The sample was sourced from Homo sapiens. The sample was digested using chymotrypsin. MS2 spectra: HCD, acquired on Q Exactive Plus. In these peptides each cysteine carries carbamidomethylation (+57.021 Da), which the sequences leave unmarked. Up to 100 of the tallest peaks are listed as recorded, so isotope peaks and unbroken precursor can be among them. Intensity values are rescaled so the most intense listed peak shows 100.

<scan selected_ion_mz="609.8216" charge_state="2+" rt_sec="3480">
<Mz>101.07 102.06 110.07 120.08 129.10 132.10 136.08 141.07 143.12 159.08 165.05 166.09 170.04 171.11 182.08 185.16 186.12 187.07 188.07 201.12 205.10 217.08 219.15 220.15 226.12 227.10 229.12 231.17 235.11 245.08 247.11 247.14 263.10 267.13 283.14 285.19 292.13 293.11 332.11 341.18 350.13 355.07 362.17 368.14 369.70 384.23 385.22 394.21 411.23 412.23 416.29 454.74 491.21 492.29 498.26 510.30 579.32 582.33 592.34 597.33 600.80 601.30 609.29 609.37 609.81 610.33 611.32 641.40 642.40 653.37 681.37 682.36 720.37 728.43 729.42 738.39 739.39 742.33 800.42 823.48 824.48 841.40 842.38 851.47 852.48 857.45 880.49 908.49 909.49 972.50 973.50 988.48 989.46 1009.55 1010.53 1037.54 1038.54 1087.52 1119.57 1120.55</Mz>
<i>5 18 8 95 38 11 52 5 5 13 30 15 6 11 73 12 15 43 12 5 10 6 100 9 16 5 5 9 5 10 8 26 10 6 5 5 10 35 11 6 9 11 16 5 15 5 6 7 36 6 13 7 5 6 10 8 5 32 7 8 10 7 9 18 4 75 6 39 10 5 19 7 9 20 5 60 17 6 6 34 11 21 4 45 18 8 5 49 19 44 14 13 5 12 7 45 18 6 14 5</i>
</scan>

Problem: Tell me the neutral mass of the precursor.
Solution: It is 1217.629 Da, since (m/z − 1.00728) × 2 gives that value.

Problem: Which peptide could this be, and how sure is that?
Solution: VFDESPQGKVL (confidence 99%)

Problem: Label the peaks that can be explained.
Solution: 101.07 imm Q; 102.06 imm E; 120.08 imm F; 132.10 y1; 219.15 a2; 220.15 a2 M+1; 231.17 y2; 247.14 b2; 283.14 PQG internal; 285.19 GKV internal; 332.11 DES internal; 362.17 b3; 411.23 PQGK internal; 412.23 PQGK internal M+1; 416.29 y4; 491.21 b4; 601.30 parent-NH3^2+; 641.40 y6; 642.40 y6 M+1; 728.43 y7; 972.50 y9; 973.50 y9 M+1; 988.48 b9; 1119.57 y10

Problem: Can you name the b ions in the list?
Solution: b2, b3, b4 and b9.

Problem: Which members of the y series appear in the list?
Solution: y1, y2, y4, y6, y7, y9 and y10.